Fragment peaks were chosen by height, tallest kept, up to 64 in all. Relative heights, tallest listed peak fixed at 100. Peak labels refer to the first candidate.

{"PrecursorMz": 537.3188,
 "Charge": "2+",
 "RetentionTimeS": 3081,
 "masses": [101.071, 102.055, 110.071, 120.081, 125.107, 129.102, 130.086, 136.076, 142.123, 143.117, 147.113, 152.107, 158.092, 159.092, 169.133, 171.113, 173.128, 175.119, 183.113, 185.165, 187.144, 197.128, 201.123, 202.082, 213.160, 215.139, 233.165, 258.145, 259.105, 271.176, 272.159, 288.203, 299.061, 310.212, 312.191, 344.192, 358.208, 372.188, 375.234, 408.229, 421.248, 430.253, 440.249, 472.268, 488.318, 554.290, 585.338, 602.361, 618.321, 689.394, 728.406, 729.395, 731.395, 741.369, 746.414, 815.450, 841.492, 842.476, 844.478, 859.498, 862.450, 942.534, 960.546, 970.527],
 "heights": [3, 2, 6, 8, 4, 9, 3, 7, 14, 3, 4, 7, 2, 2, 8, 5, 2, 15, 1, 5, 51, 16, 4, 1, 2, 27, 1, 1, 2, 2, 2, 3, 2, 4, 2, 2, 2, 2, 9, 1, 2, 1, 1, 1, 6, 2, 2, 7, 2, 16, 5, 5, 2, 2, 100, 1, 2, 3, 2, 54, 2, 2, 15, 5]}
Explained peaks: 143.12 (internal-IG-28); 158.09 (y1-17); 171.11 (internal-IG); 173.13 (internal-LS-28); 175.12 (y1); 183.11 (internal-LS-18); 187.14 (a2); 197.13 (b2-18); 201.12 (internal-LS); 202.08 (internal-SN); 215.14 (b2); 258.15 (internal-IGS); 259.11 (internal-GSN); 271.18 (y2-17); 272.16 (internal-TIG); 288.20 (y2); 310.21 (b3-18); 358.21 (y3-17); 372.19 (internal-IGSN); 375.23 (y3); 421.25 (y8-18^2); 430.25 (y8^2); 488.32 (y4); 585.34 (y5-17); 602.36 (y5); 689.39 (y6); 728.41 (y7-18); 746.41 (y7); 841.49 (y8-18); 842.48 (y8-17); 859.50 (y8); 942.53 (y9-18); 960.55 (y9)
Proposed peptide: LTIGSNLSIR (99%)
Mods: none
Calculated mass: 1072.6241 Da
Error: -0.9 ppm
Cleavages seen: 9 of 9
Protein match: X-ray repair cross-complementing protein 5 (XRCC5, P13010)
Residues the ladder does not order: none

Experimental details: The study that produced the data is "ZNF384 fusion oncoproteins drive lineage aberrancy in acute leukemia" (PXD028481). The material is from Homo sapiens. Protein digestion was performed with trypsin. The fragmentation method was HCD, and the measurements were made on Q Exactive.